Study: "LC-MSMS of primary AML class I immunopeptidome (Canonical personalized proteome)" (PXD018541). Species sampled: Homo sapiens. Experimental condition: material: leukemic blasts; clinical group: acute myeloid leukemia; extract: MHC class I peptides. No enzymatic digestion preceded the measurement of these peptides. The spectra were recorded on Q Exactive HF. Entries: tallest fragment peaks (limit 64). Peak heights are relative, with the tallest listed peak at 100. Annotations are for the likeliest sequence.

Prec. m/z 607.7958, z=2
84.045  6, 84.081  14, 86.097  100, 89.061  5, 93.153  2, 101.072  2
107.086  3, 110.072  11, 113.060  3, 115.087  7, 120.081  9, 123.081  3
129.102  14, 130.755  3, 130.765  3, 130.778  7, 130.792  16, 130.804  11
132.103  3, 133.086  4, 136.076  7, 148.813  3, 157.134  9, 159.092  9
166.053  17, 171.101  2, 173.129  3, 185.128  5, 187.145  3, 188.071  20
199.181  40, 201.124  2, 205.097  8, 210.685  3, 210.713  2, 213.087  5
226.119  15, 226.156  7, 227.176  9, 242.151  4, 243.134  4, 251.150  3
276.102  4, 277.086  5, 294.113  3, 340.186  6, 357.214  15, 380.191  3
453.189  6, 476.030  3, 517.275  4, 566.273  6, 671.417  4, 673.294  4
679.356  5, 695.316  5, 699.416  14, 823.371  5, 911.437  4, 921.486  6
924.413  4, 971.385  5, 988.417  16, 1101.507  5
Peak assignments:
mz,ion
166.053,y(1) +M[Oxidation]
294.113,y(2) +Q
673.294,y(5) +HLE
988.417,y(7) +WE
1101.507,y(8) +L
227.176,b(2) +IL
679.356,b(5) +WEH
340.186,b(5) 2+
921.486,b(7) +LE
276.102,y(2)-H2O
277.086,y(2)-NH3
971.385,y(7)-NH3
199.181,a(2)
243.134,LE internal
251.150,HL internal
380.191,EHL internal
453.189,WEH internal
566.273,LWEH internal
84.045,immonium E-H2O
86.097,immonium L/I
101.072,immonium Q
110.072,immonium H
159.092,immonium W
Suggested sequence: ILWEHLEQM[Oxidation]
How sure: very strong
Other contenders: none close
Mods: oxidation on M9
Calculated mass: 1213.5801 Da
Matched intensity: 51%
Protein: Protein C-ets-2 (ETS2, P15036)
Residues: 158-166
Species: Homo sapiens
Measured neutral mass: 1213.577 Da